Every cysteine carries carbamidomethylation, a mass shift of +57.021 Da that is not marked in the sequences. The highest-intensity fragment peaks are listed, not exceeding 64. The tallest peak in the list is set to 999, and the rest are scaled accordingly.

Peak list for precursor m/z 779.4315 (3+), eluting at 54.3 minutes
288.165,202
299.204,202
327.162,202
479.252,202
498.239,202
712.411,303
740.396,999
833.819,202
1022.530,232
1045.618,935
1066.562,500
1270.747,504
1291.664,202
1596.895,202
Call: RVQEAGVPQTPQPLTDAFLLR
Confidence in the match: 60%
Measured neutral mass: 2335.273 Da
Marked peaks: [(740.40, "b7"), (1045.62, "y9"), (1066.56, "b10"), (712.41, "a7"), (1291.66, "b12"), (1596.90, "y14")]

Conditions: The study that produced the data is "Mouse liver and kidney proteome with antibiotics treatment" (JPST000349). The sample was prepared from Mus musculus. Sample conditions: material: liver. The proteins had been digested by trypsin. The instrument was TripleTOF 5600.